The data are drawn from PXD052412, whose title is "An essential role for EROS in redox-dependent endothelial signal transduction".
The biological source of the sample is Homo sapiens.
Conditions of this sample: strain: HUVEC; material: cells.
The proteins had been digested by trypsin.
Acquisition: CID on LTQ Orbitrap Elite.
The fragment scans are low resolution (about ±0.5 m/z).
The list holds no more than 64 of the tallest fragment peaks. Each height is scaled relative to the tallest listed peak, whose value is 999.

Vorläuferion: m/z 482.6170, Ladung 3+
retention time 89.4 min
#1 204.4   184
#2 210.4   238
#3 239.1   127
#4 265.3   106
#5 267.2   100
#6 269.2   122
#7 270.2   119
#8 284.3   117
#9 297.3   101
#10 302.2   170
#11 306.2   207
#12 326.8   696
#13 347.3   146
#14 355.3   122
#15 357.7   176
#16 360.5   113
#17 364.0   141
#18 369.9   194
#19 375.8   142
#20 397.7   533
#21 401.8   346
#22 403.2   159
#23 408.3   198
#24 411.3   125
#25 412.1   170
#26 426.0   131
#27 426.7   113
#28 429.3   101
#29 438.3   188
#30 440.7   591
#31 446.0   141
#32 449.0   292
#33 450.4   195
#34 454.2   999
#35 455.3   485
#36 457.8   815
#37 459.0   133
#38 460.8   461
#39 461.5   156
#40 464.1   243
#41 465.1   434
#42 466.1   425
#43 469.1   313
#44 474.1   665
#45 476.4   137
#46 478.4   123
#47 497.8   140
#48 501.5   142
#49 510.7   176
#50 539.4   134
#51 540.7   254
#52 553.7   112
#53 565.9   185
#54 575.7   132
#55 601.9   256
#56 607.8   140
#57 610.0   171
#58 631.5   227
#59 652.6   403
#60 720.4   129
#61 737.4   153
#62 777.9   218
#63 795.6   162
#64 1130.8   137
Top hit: LGALALIYNEALKG
Conf.: highly likely
Also possible: none close
Modified residues: none
Molecular formula: C67H112N16O19
Calculated mass: 1444.8290 Da
Bonds covered: 6 of 13
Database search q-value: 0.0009
From protein: Protein S100-A6 (S100A6, P06703)
Position in protein: 77-90
Observed mass: 1444.829 Da
Cleavage: one end was not made by the enzyme
Stretches of unproven order: L1-L4, E10-G14
Assigned peaks:
ion	m/z
b(7) 2+	326.8
b(4)	355.3
y(7) 2+	397.7
b(8) 2+ or b(5)-H2O	408.3
y(8) 2+	454.2
b(9) 2+	465.1
y(9) 2+	510.7
b(6)	539.4
y(6)	631.5
b(7)	652.6